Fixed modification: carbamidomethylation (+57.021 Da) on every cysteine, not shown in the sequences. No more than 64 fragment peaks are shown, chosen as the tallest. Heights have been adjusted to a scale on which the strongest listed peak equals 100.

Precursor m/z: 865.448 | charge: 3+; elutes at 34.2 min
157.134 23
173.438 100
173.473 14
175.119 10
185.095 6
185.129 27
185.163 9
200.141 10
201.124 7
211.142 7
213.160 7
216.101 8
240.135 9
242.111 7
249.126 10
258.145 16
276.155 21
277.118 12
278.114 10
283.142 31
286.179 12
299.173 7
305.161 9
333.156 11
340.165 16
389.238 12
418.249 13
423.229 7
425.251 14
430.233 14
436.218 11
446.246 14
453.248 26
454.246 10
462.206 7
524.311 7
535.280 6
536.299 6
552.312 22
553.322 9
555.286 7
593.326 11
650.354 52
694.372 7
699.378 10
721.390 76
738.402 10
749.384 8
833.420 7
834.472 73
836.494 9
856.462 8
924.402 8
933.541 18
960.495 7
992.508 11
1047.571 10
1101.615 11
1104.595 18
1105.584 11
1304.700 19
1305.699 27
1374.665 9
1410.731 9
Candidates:
1. AITPGQGIVFYNNDGNVIAGGFIEK, 99%
PTMs: none; Elemental formula: C118H180N30O36; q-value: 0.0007; Neutral mass: 2593.322 Da; Order not shown by the fragments: A1-I2, P4-I8, V9-D14, E24-K25
Assignments:
157.134 23 a2
173.438 100 unknown
173.473 14 unknown
175.119 10 unknown
185.095 6 unknown
185.129 27 b2
185.163 9 unknown
200.141 10 unknown
201.124 7 unknown
211.142 7 unknown
213.160 7 unknown
216.101 8 unknown
240.135 9 unknown
242.111 7 unknown
249.126 10 unknown
258.145 16 y2-H2O
276.155 21 y2
277.118 12 unknown
278.114 10 unknown
283.142 31 PGQ internal
286.179 12 b3
299.173 7 QGI internal
305.161 9 unknown
333.156 11 AGGF internal
340.165 16 unknown
389.238 12 y3
418.249 13 unknown
423.229 7 unknown
425.251 14 unknown
430.233 14 unknown
436.218 11 unknown
446.246 14 unknown
453.248 26 PGQGI internal
454.246 10 unknown
462.206 7 unknown
524.311 7 unknown
535.280 6 unknown
536.299 6 y4
552.312 22 PGQGIV internal
553.322 9 unknown
555.286 7 unknown
593.326 11 y5
650.354 52 y6
694.372 7 unknown
699.378 10 unknown
721.390 76 y7
738.402 10 b8
749.384 8 unknown
833.420 7 unknown
834.472 73 y8
836.494 9 unknown
856.462 8 unknown
924.402 8 unknown
933.541 18 y9
960.495 7 unknown
992.508 11 unknown
1047.571 10 y10
1101.615 11 unknown
1104.595 18 y11
1105.584 11 unknown
1304.700 19 unknown
1305.699 27 unknown
1374.665 9 unknown
1410.731 9 unknown

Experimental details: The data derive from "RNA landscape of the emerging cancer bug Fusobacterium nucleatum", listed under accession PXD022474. The sample analysed here came from Fusobacterium nucleatum subsp. nucleatum ATCC 23726. Proteins alkylated, acetone precipitated and trypsin digested; peptides desalted and analysed by nano LC-MS/MS on an Orbitrap Fusion with PicoView ion source. The proteins had been digested by trypsin. Acquired on Orbitrap Fusion with HCD.